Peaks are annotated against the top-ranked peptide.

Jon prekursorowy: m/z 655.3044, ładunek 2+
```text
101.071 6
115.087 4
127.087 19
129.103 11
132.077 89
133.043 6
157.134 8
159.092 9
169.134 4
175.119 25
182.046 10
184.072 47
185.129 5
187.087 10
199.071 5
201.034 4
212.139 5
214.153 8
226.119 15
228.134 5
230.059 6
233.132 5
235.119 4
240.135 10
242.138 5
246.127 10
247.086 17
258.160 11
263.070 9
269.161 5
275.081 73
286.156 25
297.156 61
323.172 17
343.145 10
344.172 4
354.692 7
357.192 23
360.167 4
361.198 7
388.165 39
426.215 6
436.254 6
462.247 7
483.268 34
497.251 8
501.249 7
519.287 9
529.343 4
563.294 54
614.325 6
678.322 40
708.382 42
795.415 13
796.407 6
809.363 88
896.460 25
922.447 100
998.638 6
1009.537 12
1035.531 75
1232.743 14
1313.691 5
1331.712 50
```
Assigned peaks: 175.119 -> y1 +R, 361.198 -> y2 +W, 462.247 -> y3 +T, 563.294 -> y4 +T, 678.322 -> y5 +D, 809.363 -> y6 +M, 922.447 -> y7 +L, 1035.531 -> y8 +L, 275.081 -> b2 +[+57.0215]-GC[+57.0215], 388.165 -> b3 +L, 501.249 -> b4 +L, 344.172 -> y2-NH3, 247.086 -> a2, 360.167 -> a3, 133.043 -> imm(C(cam)), 159.092 -> imm(W)
Best match: [+57.0215]-GC[+57.0215]LLMDTTWR [90%]
PTMs: carbamidomethylation on the N-terminus and carbamidomethylation on C2
Theoretical neutral mass: 1308.5955 Da
Precursor error: -0.9 ppm
Share of listed intensity explained: 44%
Protein match: Pyruvate carboxylase (SMACR_05967, A0A8S8ZUM7)
Location: 535-544
Protein's organism: Sordaria macrospora

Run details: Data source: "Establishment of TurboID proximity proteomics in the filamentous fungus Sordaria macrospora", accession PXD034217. Species of origin: Sordaria macrospora. Conditions of this sample: material: mycelium; medium: Sordaria Westergaard's medium with 50 nM biotin and 40 mg/L arginine; time: 4 days growth; treatment: biotin boost 10 µM, 30 min; extract: biotin affinity purification (Strep-Tactin). enzyme=trypsin. The mass spectrometer was Q Exactive HF. The software merged each recognised isotope cluster into one peak at charge 1.